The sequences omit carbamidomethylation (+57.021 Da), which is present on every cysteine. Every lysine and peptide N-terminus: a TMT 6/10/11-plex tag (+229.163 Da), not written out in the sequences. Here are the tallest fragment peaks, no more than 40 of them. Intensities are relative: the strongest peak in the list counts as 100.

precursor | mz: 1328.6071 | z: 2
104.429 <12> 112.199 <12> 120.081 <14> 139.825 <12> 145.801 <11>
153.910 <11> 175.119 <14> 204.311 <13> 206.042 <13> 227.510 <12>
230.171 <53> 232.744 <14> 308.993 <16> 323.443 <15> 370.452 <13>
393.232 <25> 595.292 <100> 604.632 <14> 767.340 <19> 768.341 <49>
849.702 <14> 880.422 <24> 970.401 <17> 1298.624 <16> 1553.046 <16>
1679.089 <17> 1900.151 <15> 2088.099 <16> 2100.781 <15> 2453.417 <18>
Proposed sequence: YSDGDLTLIYSGGDECSSGFQR [0.90]
Monoisotopic mass: 2655.1962 Da
Intensity explained: 44%
Bonds covered: 6 of 21
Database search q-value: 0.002
Precursor neutral mass: 2655.200 Da
Peak identities:
595.292	b3
230.171	cleaved tag
393.232	b1
880.422	b6
767.340	b5
970.401	y8
120.081	imm F
175.119	y1

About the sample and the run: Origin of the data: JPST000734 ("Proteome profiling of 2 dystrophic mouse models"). The biological material was derived from Mus musculus. Sample conditions: strain: C57BL/6 background; material: tibialis anterior muscle; health: mixed: healthy and Duchenne muscular dystrophy models; multiplexed genotypes: wild type, mdx, mdx52 (3 mice each); fraction: IEF fraction 02. The peptides result from digestion with trypsin. Fragmentation: HCD; instrument: Q Exactive.